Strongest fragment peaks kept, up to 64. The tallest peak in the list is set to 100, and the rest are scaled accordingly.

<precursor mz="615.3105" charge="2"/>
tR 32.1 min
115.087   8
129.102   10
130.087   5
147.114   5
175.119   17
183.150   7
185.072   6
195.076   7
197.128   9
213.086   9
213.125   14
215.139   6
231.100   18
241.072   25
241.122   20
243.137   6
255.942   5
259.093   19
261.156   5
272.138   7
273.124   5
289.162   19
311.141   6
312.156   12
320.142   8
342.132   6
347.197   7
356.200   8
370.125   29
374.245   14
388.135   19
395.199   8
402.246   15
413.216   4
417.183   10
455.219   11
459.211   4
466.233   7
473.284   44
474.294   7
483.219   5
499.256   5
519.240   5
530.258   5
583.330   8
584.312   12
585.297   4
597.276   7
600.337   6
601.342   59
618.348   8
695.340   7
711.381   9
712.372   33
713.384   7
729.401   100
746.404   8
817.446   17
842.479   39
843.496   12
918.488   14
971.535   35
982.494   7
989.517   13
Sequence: EEEIQQALNR
Match confidence: very high, 99%
Other candidates: none
Elemental formula: C50H84N16O20; Precursor mass error: +1.4 ppm; Matched intensity: 53%; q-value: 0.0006; Precursor neutral mass: 1228.606 Da
Fragment assignments: {"729.401": "y6", "601.342": "y5", "473.284": "y4", "842.479": "y7", "971.535": "y8", "712.372": "y6-NH3", "370.125": "b3-H2O", "289.162": "y2", "388.135": "b3", "259.093": "b2", "231.100": "a2", "175.119": "y1", "402.246": "y3", "584.312": "y5-NH3", "272.138": "y2-NH3"}

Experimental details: Metaproteomic profiling of the symbiont-bearing trophosome of a methane-seep tubeworm, integrated with symbiont genome and holobiont transcriptome data, to study host-symbiont interdependence. Trophosome tissue from three individuals served as replicates; there are no experimental treatment groups. Protease: trypsin. The measurements were made on LTQ Orbitrap.